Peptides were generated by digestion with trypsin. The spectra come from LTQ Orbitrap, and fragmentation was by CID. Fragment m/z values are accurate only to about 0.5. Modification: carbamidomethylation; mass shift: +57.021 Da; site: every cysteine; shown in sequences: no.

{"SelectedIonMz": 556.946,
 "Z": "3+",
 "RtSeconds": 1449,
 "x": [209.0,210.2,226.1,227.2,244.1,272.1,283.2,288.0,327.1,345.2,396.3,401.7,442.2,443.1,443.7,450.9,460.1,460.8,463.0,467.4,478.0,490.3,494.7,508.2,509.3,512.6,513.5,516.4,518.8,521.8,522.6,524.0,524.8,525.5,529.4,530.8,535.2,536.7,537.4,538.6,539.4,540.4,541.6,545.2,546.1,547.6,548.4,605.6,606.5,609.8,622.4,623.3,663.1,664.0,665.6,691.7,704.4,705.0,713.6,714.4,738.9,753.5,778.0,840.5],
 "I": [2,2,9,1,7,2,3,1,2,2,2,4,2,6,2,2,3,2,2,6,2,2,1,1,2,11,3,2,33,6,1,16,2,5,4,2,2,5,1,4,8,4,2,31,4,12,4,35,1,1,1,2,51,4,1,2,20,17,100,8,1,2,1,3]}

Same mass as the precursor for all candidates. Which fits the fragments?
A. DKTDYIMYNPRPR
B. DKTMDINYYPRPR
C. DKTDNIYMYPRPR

(A)
Series b and y, matched ions: 12 for A, 8 for B and 10 for C.

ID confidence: 99%
Marked peaks: 401.7 = y6^2; 467.4 = y7^2; 524.0 = y8^2; 605.6 = y9^2; 663.1 = y10^2; 713.6 = y11^2; 518.8 = y12^3; 244.1 = b2; 345.2 = b3; 460.1 = b4; 704.4 = y11-H2O^2; 512.6 = y12-H2O^3; 226.1 = b2-H2O; 327.1 = b3-H2O; 443.1 = b4-NH3